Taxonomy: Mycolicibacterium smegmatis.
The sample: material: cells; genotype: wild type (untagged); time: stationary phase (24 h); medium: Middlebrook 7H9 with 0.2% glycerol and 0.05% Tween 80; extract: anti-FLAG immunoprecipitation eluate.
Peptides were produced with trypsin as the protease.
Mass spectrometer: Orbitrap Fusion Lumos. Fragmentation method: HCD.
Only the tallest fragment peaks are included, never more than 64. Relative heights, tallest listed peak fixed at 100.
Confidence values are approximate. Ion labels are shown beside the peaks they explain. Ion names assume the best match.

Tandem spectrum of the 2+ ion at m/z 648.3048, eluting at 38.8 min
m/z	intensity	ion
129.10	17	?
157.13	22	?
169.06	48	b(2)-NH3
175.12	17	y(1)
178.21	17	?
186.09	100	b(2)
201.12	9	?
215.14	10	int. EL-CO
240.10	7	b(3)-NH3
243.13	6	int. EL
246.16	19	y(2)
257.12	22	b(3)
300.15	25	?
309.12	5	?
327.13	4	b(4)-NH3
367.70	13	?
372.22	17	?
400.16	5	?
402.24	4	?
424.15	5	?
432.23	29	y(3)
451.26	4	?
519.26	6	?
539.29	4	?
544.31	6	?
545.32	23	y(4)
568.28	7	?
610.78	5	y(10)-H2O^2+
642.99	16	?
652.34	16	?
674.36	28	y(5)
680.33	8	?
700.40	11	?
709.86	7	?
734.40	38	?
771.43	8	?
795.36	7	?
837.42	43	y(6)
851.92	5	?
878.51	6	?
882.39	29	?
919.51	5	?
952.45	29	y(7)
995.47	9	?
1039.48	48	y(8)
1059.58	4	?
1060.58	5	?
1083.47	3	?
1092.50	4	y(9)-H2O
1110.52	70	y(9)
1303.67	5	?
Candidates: {"GQASDYELWAR": 0.99}
Share of listed intensity explained: 60%; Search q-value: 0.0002; Source protein: Glucose-methanol-choline oxidoreductase:FAD dependentoxidoreductase:GMC oxidoreductase (MSMEI_3295, I7FM11); Organism: Mycolicibacterium smegmatis
Looks chimeric with: ALDISDYDQVR (2+), giving b(3) 300.15, y(3) 402.24, y(5) 680.33, y(6) 795.36, y(7) 882.39, y(8) 995.47